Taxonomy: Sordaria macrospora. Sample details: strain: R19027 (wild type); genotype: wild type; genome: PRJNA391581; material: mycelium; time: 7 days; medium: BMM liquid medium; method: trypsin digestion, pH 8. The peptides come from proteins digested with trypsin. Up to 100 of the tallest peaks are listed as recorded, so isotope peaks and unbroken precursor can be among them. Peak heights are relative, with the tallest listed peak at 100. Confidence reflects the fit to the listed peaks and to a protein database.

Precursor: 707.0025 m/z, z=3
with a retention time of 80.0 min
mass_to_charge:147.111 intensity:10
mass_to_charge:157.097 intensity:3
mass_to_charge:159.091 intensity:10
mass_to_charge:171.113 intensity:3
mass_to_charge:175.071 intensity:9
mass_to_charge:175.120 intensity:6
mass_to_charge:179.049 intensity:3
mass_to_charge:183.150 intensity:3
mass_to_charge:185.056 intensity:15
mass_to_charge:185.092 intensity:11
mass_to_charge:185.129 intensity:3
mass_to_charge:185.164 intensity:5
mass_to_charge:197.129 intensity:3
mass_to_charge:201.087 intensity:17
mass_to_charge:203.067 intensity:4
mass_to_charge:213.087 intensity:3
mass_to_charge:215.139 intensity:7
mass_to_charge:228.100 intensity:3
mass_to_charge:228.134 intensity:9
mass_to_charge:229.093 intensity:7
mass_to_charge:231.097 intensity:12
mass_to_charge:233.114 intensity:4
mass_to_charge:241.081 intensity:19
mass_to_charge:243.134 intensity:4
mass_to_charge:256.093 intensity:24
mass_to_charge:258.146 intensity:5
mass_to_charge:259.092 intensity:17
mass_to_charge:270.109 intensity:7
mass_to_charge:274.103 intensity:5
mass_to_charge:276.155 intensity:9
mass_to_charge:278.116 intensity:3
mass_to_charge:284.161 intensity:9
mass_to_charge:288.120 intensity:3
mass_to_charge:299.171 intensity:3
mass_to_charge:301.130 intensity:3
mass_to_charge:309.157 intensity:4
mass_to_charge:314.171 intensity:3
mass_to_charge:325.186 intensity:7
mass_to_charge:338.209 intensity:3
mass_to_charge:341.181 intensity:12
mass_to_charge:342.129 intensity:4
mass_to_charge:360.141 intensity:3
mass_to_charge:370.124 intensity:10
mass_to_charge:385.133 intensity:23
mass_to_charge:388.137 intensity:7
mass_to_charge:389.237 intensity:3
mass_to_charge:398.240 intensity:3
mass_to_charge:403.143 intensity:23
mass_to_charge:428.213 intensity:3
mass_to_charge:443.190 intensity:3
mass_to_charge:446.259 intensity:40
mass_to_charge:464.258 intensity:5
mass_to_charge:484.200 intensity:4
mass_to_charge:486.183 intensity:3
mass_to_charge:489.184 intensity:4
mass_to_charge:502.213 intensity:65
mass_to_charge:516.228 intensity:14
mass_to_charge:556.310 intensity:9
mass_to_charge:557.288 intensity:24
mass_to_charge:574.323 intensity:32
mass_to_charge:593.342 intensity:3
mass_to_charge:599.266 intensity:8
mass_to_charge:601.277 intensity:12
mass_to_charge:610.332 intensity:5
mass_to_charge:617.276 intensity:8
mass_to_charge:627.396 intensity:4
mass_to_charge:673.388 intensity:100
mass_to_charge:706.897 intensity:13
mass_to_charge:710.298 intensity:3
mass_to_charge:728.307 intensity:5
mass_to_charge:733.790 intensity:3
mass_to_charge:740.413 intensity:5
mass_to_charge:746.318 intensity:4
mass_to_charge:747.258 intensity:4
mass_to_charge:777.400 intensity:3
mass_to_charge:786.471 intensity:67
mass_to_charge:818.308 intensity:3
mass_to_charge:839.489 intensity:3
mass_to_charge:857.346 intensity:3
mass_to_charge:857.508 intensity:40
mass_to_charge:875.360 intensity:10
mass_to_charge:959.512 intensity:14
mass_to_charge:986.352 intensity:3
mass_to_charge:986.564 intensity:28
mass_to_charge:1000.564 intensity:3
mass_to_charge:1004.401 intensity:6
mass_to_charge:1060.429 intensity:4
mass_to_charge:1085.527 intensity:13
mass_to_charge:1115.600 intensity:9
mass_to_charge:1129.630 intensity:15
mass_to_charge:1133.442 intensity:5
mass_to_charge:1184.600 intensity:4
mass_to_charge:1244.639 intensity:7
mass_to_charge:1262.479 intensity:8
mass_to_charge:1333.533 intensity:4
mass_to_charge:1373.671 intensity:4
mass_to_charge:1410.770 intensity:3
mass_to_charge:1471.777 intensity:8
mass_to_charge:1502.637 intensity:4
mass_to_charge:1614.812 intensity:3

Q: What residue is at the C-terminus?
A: Lysine (K).

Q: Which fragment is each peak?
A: y1 = 147.111, int(GL) = 171.113, a2 = 175.071, b2-H2O = 185.056, int(AI) = 185.129, int(LT-H2O) = 197.129, int(AE) = 201.087, b2 = 203.067, int(TE-H2O) = 213.087, int(LT) = 215.139, int(VQ) = 228.134, int(TE) = 231.097, int(EE-H2O) = 241.081, int(EL) = 243.134, b3-H2O = 256.093, y2-H2O = 258.146, int(EE) = 259.092, int(SAE-H2O) = 270.109, b3 = 274.103, y2 = 276.155, int(SAE) = 288.120, int(QGL) = 299.171, int(AEL) = 314.171, int(TEE-H2O) = 342.129, int(TEE) = 360.141, int(EEE-H2O) = 370.124, b4-H2O = 385.133, int(EEE) = 388.137, y3 = 389.237, int(IVQG) = 398.240, b4 = 403.143, int(QGLE) = 428.213, y4 = 446.259, int(TEEE) = 489.184, b5 = 516.228, y5-H2O = 556.310, y5-NH3 = 557.288, y5 = 574.323, b6-H2O = 599.266, b6 = 617.276, y6 = 673.388, b7-H2O = 728.307, b7 = 746.318, y7 = 786.471, y8-H2O = 839.489, b8-H2O = 857.346, y8 = 857.508, b8 = 875.360, y9 = 986.564, b9 = 1004.401, y10 = 1115.600, b10 = 1133.442, y11 = 1244.639, b11 = 1262.479, b12 = 1333.533, y12 = 1373.671

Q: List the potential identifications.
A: DSAELTEEEEEAIVQGLEK
Confidence in the match: near certain

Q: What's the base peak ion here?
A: At m/z 673.388 the ion is y6, which denotes the last 6 residues (VQGLEK), charge 1+.

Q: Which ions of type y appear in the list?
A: y1, y2, y3, y4, y5, y6, y7, y8, y9, y10, y11 and y12.

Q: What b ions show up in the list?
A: b2, b3, b4, b5, b6, b7, b8, b9, b10, b11 and b12.

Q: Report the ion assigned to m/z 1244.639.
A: The ion at m/z 1244.639 is y11, corresponding to the last 11 residues (EEEAIVQGLEK), charge 1+.